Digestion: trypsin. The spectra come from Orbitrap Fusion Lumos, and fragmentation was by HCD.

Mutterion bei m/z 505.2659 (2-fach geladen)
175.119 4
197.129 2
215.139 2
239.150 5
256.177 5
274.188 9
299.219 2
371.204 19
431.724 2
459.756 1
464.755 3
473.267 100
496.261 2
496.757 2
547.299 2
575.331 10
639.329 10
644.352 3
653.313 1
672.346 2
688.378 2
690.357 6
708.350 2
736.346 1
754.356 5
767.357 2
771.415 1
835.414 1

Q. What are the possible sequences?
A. VRN[+0.9840]GFLM[+15.9949]R - 99%

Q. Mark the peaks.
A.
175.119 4 y1
197.129 2 none
215.139 2 none
239.150 5 b2-NH3
256.177 5 b2
274.188 9 none
299.219 2 none
371.204 19 b3
431.724 2 none
459.756 1 none
464.755 3 none
473.267 100 parent-CH4SO++
496.261 2 parent-H2O++
496.757 2 parent-NH3++
547.299 2 none
575.331 10 y5-CH4SO
639.329 10 y5
644.352 3 none
653.313 1 none
672.346 2 none
688.378 2 b6
690.357 6 y6-CH4SO
708.350 2 none
736.346 1 none
754.356 5 y6
767.357 2 none
771.415 1 b7-CH4SO
835.414 1 b7

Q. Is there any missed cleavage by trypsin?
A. Missed cleavages: 1; C-terminal to R2.

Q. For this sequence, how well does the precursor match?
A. The error is -0.2 ppm relative to the theoretical m/z of 505.2660.